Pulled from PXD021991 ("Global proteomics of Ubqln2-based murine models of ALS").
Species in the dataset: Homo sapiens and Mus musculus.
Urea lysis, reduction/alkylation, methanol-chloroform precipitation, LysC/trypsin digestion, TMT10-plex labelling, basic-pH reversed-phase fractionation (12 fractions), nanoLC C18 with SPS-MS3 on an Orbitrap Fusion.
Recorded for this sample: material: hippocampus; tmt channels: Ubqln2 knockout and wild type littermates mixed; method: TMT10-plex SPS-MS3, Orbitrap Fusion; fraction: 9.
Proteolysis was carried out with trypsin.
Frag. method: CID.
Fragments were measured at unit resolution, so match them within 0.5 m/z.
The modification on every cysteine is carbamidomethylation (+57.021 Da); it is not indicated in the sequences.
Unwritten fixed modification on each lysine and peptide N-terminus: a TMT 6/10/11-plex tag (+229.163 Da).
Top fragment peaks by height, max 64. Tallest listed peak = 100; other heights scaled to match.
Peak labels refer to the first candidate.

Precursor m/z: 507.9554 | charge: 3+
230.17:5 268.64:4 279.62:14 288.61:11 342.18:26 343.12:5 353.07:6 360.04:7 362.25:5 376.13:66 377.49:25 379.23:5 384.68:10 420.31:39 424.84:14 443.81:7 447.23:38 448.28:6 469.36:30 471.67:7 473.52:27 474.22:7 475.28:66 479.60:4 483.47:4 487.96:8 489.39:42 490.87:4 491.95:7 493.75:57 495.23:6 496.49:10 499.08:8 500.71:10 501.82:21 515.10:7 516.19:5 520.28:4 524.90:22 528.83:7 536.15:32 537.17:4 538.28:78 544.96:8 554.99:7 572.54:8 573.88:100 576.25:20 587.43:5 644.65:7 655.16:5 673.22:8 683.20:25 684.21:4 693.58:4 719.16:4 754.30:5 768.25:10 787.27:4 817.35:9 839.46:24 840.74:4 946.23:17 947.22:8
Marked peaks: y1 376.13; y2 536.15; y3 683.20; y3^2 342.18; y4 754.30; y4^2 377.49; b4 655.16; b5 768.25; b5^2 384.68; b6 839.46; b6^2 420.31; b7^2 493.75; b8^2 573.88; precursor-18^3 501.82; y2+i 537.17; y3+i 684.21
Best hit: QPEAIAFCK
How sure: confident
Modified residues: only the fixed ones
Theoretical neutral mass: 1520.8427 Da
Mass error: +1.1 ppm
Backbone bonds with an ion: 5 of 8
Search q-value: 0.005
Order not shown by the fragments: Q1-A4